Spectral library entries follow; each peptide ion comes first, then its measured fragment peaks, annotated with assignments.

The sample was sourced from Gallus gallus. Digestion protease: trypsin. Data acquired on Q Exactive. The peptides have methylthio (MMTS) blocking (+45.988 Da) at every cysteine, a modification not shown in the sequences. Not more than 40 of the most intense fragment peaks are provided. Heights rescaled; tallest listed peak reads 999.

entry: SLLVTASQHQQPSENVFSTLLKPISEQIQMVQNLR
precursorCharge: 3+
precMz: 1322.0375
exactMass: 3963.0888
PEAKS
1) 129.101,147
2) 173.120,52
3) 175.119,52 y(1)
4) 201.121,126 b(2)
5) 242.182,79
6) 314.202,196
7) 390.203,63
8) 428.178,50 internal PSEN
9) 778.418,55 y(13)²⁺
10) 810.902,75 b(15)²⁺
11) 842.462,147 y(14)²⁺
12) 851.427,49 b(16)-H2O²⁺
13) 860.436,250 b(16)²⁺
14) 888.471,62 y(7)
15) 911.494,48
16) 927.444,84
17) 933.969,73 b(17)²⁺
18) 937.510,56 b(9)
19) 1018.534,67
20) 1065.567,100 b(10)
21) 1129.617,59 y(9)
22) 1184.283,63
23) 1193.628,317 b(11)
24) 1217.313,69
25) 1316.025,192 precursor-H2O³⁺
26) 1341.669,362
27) 1345.689,102 y(11)
28) 1386.240,240 y(24)²⁺
29) 1441.763,71
30) 1450.278,60 y(25)²⁺
31) 1505.782,91 y(26)-NH3²⁺
32) 1514.296,64 y(26)²⁺
33) 1555.826,999 y(13)
34) 1582.829,171 y(27)²⁺
35) 1683.906,189 y(14)
36) 1690.371,92 y(29)²⁺
37) 1719.856,56 b(16)
38) 1725.880,59 y(30)²⁺
39) 1776.412,66 y(31)²⁺
40) 1797.009,96 y(15)
Conf.: secure, 99%

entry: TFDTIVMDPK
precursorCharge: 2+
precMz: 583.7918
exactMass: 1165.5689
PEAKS
1) 101.076,117
2) 110.072,58
3) 120.081,244 immonium F
4) 129.100,166
5) 131.098,55
6) 136.076,38
7) 147.112,124 y(1)
8) 159.089,55
9) 169.127,39
10) 177.101,42
11) 185.128,72
12) 187.139,47
13) 199.144,116
14) 203.114,38
15) 213.132,43
16) 215.138,69 internal TI
17) 217.085,76
18) 221.129,999 a(2)
19) 227.135,81
20) 242.144,43
21) 244.166,811 y(2)
22) 249.124,145 b(2)
23) 263.103,48 internal FD
24) 296.143,39
25) 312.158,106 internal DTI-H2O
26) 330.168,96 internal DTI
27) 346.142,59 b(3)-H2O
28) 359.193,54 y(3)
29) 364.151,88 b(3)
30) 429.229,88
31) 447.183,59 b(4)-H2O
32) 465.198,41 b(4)
33) 490.234,77 y(4)
34) 549.313,44
35) 589.301,109 y(5)
36) 686.369,75
37) 702.387,57 y(6)
38) 792.442,61
39) 803.432,86 y(7)
40) 918.461,198 y(8)
Conf.: secure, 99%

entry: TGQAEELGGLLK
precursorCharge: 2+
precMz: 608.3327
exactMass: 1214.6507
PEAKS
1) 101.072,999 immonium Q
2) 102.052,150
3) 110.072,230
4) 120.081,125
5) 127.087,185
6) 129.095,467
7) 131.082,244 a(2)
8) 136.076,190
9) 141.087,144
10) 147.111,591 y(1)
11) 155.085,138
12) 159.079,503 b(2)
13) 169.093,219
14) 173.116,265
15) 175.103,330
16) 176.103,216
17) 183.095,142
18) 186.102,432
19) 201.111,558
20) 203.084,127
21) 213.141,131
22) 215.136,129
23) 228.133,144 internal LGG
24) 240.103,131
25) 260.196,347 y(2)
26) 287.135,470 b(3)
27) 313.194,147
28) 341.202,123
29) 350.121,212
30) 358.173,125 b(4)
31) 409.197,149
32) 430.302,125 y(4)
33) 456.246,117
34) 487.324,486 y(5)
35) 520.293,372 y(10)-H2O²⁺
36) 600.400,416 y(6)
37) 729.447,431 y(7)
38) 858.492,612 y(8)
39) 929.531,996 y(9)
40) 1040.564,137 y(10)-NH3
Conf.: secure, 99%

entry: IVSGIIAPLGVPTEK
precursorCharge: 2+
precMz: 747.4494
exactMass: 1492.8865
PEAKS
1) 101.071,106
2) 110.072,149
3) 120.081,268
4) 129.099,154
5) 136.076,172
6) 147.113,115 y(1)
7) 159.087,118
8) 169.111,75
9) 175.119,154
10) 183.135,83
11) 185.158,654
12) 187.123,119
13) 199.136,103
14) 213.154,349
15) 230.114,102
16) 244.128,96 internal VSG
17) 254.149,83 internal GVP
18) 258.145,327 y(2)-H2O
19) 265.068,109
20) 272.161,159
21) 284.196,71 internal GII
22) 288.183,73
23) 329.205,134
24) 339.217,202
25) 343.234,125
26) 357.218,276 b(4)
27) 367.235,144 internal PLGV
28) 371.229,400 internal SGII
29) 385.245,100
30) 442.286,133
31) 456.261,158 y(9)²⁺
32) 470.296,121 b(5)
33) 474.256,999 y(4)
34) 531.328,88
35) 630.349,125 y(6)
36) 644.405,70
37) 840.478,620 y(8)
38) 911.516,374 y(9)
39) 1024.605,329 y(10)
40) 1281.741,229 y(13)
Conf.: secure, 99%